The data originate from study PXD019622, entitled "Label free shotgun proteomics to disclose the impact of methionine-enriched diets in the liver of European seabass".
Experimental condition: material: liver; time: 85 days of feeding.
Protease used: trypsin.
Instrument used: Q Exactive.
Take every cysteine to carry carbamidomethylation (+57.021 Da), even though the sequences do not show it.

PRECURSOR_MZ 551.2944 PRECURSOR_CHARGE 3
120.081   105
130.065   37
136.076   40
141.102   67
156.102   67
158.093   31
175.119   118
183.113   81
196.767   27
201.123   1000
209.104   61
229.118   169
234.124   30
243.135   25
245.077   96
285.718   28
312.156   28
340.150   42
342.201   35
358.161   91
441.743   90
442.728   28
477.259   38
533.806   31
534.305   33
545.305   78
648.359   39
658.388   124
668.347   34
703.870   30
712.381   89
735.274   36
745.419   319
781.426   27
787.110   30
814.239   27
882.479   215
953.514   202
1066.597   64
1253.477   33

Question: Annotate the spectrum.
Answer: 201.123 is a2, 745.419 is y6, 882.479 is y7, 953.514 is y8, 229.118 is b2, 658.388 is y5, 175.119 is y1, 245.077 is ED internal, 358.161 is b3, 441.743 is y7^2+, 712.381 is y12^2+, 545.305 is y4, 1066.597 is y9, 209.104 is AH internal, 340.150 is b3-H2O, 477.259 is y8^2+, 342.201 is DLL internal, 534.305 is y9^2+ isotope, 158.093 is y1-NH3, 533.806 is y9^2+, 703.870 is y12-NH3^2+, 243.135 is LE internal

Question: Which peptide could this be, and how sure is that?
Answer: {"DLEDLLAHSIELQR": "99%"}

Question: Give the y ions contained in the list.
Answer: y1, y4, y5, y6, y7, y8, y9 and y12.